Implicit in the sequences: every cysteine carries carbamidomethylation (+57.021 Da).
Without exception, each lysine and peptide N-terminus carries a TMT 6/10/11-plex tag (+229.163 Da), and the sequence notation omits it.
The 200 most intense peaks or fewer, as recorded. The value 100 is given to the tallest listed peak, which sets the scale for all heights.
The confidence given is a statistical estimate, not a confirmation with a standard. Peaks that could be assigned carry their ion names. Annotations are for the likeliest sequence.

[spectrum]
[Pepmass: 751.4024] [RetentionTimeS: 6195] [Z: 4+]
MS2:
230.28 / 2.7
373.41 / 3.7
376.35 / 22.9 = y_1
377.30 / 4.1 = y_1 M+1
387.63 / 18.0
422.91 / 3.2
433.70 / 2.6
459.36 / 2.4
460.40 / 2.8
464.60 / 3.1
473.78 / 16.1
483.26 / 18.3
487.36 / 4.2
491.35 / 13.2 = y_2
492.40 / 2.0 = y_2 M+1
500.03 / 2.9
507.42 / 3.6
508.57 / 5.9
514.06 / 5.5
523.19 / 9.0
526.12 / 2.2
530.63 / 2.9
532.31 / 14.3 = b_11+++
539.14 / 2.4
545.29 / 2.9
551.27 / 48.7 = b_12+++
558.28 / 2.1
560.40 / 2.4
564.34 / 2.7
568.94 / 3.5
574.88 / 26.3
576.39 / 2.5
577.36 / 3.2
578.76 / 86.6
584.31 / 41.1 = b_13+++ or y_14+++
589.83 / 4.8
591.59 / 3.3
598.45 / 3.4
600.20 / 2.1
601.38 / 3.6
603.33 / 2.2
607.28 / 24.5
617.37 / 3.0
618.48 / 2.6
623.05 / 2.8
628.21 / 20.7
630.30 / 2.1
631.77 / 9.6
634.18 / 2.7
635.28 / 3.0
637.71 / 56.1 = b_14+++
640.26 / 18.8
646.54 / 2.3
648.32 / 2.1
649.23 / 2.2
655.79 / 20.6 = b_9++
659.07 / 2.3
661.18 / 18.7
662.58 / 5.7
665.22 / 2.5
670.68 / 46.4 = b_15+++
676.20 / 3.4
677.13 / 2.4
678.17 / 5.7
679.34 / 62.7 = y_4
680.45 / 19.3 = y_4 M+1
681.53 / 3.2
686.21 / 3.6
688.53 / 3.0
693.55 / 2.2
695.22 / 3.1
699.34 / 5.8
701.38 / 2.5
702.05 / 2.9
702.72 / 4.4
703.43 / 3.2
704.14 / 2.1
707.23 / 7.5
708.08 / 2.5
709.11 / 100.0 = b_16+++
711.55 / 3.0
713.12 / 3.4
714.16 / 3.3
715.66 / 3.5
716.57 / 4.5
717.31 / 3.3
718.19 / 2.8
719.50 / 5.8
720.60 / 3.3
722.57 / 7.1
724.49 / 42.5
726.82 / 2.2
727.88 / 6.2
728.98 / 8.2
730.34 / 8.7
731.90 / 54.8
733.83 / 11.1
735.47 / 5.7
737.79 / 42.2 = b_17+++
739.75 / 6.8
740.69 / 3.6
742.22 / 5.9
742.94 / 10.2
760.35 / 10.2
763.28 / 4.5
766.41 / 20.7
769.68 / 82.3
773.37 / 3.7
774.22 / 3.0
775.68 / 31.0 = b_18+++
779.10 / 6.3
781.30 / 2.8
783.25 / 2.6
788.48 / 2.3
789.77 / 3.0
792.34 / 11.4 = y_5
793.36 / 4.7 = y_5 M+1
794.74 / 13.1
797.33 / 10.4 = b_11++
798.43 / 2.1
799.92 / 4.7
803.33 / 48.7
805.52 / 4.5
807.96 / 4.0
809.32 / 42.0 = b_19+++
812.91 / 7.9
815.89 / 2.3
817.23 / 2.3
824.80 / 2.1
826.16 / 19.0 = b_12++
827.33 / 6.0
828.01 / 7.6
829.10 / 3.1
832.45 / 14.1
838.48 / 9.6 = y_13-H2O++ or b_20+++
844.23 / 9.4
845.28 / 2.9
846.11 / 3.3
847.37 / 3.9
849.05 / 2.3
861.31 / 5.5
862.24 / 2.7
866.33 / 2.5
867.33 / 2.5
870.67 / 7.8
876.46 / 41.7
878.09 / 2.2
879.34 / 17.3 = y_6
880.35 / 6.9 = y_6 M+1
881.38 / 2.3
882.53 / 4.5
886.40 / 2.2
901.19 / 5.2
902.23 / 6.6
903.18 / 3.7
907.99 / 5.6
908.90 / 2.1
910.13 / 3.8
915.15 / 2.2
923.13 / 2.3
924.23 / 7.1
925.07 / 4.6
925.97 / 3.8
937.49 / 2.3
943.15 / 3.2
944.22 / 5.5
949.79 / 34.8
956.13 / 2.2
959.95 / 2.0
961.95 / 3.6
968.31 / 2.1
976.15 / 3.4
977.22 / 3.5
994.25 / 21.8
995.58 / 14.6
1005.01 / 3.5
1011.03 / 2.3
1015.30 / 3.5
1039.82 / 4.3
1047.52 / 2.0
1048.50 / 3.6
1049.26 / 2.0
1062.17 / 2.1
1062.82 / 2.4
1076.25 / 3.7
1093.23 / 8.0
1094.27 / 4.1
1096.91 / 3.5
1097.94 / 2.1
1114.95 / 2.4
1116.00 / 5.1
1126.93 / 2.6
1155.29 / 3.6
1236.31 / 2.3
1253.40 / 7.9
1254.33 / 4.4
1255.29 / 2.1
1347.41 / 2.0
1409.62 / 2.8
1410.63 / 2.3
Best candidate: KGEPGVEPGHFGVCVDSLTSDK [0.99]
Modified residues: only the fixed ones | Chemical formula: C123[13C]12H215N30[15N]3O41S | Explained intensity: 34% | Cleavages seen: 11 of 21 | Measured neutral mass: 3001.580 Da | Stretches of unproven order: K1-G9, H10-F11, V13-C14

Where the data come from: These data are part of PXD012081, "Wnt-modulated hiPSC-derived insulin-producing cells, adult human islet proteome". Sample organism: Homo sapiens. Sample details: run type: fraction series; material: hiPSC-derived pancreatic endocrine cells and adult pancreatic islets (mixed in TMT pool); extract: basic pH reversed-phase peptide fraction. The proteins were cleaved with trypsin. The measurements used Orbitrap Fusion as the mass spectrometer and CID for fragmentation. Fragment tolerance: 0.5 m/z.